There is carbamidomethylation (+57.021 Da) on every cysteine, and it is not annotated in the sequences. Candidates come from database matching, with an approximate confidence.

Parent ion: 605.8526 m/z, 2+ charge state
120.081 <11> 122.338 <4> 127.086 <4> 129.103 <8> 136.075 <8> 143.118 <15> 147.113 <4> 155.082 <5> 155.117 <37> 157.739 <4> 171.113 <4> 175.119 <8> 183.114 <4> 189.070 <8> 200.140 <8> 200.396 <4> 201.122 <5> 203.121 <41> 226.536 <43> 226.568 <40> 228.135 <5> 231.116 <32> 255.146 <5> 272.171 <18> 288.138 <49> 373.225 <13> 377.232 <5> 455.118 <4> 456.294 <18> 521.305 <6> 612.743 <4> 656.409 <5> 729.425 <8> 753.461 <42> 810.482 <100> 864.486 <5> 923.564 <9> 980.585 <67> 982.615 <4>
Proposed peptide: VMGIGPSIAIPR (confidence 99%)
Chemical formula: C54H95N15O14S
Calculated monoisotopic mass: 1209.6904 Da
Share of listed intensity explained: 68%
Observed mass: 1209.691 Da
Order not fixed by the main ion series: V1-M2, S7-I8, A9-I10
Assigned peaks: y1 = 175.119; y2 = 272.171; y4 = 456.294; y6 = 656.409; y7 = 753.461; y7^2 = 377.232; y8 = 810.482; y9 = 923.564; y10 = 980.585; b2 = 231.116; b3 = 288.138; y2-NH3 = 255.146; a2 = 203.121; int GP-CO = 127.086; int GI-CO = 143.118; int GP = 155.082; int GI = 171.113; int SI-H2O = 183.114; int MG = 189.070; int SI = 201.122; int GIG = 228.135

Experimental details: In terms of species, the sample is from Fomitopsis pinicola. The peptides come from proteins digested with trypsin. The data come from Orbitrap Exploris 480.